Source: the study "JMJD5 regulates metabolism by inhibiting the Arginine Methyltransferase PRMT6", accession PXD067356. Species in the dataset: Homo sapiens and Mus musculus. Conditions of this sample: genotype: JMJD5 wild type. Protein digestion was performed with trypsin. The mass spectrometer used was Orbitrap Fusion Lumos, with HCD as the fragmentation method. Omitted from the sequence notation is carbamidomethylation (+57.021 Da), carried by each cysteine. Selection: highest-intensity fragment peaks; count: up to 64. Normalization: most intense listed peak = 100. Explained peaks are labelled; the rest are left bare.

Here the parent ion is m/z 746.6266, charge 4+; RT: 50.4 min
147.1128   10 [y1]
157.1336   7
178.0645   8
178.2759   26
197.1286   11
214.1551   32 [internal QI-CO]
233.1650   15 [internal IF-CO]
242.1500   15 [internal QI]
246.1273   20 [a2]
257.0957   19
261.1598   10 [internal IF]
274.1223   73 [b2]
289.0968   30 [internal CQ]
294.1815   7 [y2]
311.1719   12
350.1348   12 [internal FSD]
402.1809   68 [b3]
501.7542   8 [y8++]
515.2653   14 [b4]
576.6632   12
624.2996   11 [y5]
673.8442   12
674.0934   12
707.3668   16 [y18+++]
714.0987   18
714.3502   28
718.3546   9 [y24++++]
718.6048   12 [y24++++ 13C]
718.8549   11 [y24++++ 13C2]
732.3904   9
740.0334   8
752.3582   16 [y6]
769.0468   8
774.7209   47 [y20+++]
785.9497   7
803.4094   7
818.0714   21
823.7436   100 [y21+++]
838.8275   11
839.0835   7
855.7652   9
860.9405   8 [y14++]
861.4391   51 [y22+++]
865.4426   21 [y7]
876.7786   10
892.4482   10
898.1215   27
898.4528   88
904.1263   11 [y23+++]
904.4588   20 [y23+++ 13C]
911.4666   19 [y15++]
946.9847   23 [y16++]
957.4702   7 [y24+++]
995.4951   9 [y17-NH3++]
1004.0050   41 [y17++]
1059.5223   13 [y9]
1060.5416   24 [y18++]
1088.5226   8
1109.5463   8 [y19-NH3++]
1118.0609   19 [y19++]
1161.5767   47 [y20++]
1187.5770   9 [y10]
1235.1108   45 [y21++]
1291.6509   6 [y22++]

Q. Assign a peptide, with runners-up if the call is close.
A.
1) LCQIFSDLNATYRTIQGHLQSENFK, probability 0.99